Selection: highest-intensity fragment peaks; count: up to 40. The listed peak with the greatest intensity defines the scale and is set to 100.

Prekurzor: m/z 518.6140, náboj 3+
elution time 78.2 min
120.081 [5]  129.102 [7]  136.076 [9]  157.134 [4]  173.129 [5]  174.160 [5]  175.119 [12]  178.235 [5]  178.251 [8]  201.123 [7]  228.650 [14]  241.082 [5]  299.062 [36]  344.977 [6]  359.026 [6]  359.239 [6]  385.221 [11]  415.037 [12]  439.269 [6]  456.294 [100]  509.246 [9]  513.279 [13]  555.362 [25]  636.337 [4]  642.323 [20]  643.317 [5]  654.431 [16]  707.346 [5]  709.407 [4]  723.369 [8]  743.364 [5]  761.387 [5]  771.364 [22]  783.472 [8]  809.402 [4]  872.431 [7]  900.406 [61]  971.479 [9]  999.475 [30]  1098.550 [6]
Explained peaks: 175.119 = y1 +R, 359.239 = y3 +AI, 456.294 = y4 +P, 228.650 = y4²⁺, 555.362 = y5 +V, 654.431 = y6 +V, 783.472 = y7 +E, 385.221 = b3 +RLD, 513.279 = b4 +Q, 642.323 = b5 +E, 771.364 = b6 +E, 900.406 = b7 +E, 999.475 = b8 +V, 1098.550 = b9 +V, 439.269 = y4-NH3, 743.364 = a6, 971.479 = a8
Candidate: RLDQEEEVVPAIR (confident)
Formula: C66H112N20O23
Precursor mass error: -0.5 ppm
Intensity explained: 68%
Measured neutral mass: 1552.820 Da
Stretches of unproven order: R1-D3, A11-I12

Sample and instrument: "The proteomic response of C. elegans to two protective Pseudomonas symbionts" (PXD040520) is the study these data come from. Taxonomy: Caenorhabditis elegans. The study asks how two protective Pseudomonas isolates from the natural C. elegans microbiota change the host proteome. Wild-type worms were raised on peptone-free medium plates with lawns of P. lurida MYb11, P. fluorescens MYb115 or the control E. coli OP50, and were harvested as young adults, with four biological replicates per diet. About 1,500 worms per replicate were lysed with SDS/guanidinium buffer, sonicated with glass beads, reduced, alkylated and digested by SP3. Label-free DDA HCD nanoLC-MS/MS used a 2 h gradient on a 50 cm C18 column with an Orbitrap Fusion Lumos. Sample details: material: whole body; genotype: wild type; treatment: Escherichia coli OP50 (control); time: 12 h post L4 (young adult); medium: peptone-free medium plates. Proteolysis: trypsin. Spectra were recorded on Orbitrap Fusion Lumos using HCD fragmentation.